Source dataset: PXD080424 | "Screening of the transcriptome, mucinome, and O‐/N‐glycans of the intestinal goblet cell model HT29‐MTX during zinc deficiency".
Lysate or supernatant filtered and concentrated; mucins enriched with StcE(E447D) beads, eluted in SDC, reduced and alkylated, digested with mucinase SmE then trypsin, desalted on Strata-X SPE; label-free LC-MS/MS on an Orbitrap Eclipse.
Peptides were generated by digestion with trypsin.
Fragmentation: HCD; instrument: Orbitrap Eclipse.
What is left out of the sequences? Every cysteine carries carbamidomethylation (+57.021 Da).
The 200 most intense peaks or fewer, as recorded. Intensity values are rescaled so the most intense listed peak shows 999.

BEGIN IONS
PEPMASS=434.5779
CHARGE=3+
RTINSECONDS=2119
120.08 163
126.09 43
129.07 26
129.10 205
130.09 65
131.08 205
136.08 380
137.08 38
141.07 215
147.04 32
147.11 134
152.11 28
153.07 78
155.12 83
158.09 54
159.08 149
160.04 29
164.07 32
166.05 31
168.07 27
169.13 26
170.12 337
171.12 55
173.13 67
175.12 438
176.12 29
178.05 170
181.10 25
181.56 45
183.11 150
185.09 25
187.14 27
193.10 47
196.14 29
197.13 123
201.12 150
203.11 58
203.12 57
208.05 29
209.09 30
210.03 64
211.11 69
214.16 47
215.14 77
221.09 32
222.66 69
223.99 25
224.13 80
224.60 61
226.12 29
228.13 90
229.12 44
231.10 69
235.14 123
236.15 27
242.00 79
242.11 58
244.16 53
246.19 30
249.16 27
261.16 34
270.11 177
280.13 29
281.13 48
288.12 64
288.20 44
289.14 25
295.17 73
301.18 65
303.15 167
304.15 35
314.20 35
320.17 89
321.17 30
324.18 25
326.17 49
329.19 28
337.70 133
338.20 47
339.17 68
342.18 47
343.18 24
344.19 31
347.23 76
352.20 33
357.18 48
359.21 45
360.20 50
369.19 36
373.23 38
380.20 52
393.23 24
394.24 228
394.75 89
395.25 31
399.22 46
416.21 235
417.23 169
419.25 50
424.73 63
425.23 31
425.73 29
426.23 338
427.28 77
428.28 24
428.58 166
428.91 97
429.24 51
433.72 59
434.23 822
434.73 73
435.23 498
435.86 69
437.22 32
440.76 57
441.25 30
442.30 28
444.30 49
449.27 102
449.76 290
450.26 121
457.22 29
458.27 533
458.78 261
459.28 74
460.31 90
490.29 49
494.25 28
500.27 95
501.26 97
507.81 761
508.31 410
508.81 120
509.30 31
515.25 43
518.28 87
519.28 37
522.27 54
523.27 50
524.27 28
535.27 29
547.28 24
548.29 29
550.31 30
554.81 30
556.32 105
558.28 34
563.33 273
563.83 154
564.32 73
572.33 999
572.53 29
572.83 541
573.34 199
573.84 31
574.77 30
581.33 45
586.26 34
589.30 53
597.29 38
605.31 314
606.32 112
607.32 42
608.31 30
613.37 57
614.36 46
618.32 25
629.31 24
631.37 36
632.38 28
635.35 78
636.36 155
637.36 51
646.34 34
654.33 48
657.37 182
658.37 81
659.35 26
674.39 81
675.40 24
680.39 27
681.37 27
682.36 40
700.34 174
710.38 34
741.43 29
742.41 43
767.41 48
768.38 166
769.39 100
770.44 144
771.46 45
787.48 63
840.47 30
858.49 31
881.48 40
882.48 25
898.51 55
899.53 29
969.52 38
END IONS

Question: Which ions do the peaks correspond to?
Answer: y1+ at 175.12 | y3+ at 444.30 | y3++ at 222.66 | y5+ at 674.39 | y5++ at 337.70 | y6+ at 787.48 | y6++ at 394.24 | y7++ at 458.27 | y8++ at 507.81 | y9++ at 572.33 | b2+ at 159.08 | b3+ at 288.12 | b5+ at 515.25 | y1-NH3+ at 158.09 | y2-NH3+ at 314.20 | y3-NH3+ at 427.28 | y4-NH3+ at 556.32 | y5-NH3+ at 657.37 | y5-NH3++ at 329.19 | y6-NH3+ at 770.44 | y7-NH3+ at 898.51 | y7-H2O++ at 449.27 | y7-NH3++ at 449.76 | y9-H2O++ at 563.33 | b2-H2O+ at 141.07 | b3-H2O+ at 270.11 | a2+ at 131.08 | prec-H2O+++ at 428.58 | internal LT-CO at 187.14 | internal LT-H2O at 197.13 | internal LT at 215.14 | internal VQ at 228.13 | internal EVQ-H2O at 339.17 | internal EVQ at 357.18 | y6++ 13C at 394.75 | y6++ 13C2 at 395.25 | y3-NH3+ 13C at 428.28 | prec-H2O+++ 13C at 428.91 | prec-H2O+++ 13C2 at 429.24 | y7-NH3++ 13C at 450.26 | y7++ 13C at 458.78 | y7++ 13C2 at 459.28 | y8++ 13C at 508.31 | y8++ 13C2 at 508.81 | y9-H2O++ 13C at 563.83 | y9-H2O++ 13C2 at 564.32 | y9++ 13C at 572.83 | y9++ 13C2 at 573.34 | y9++ 13C3 at 573.84 | y5-NH3+ 13C at 658.37 | y5+ 13C at 675.40

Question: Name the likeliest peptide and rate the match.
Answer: GTEVQLTELRR [almost certain, 99%]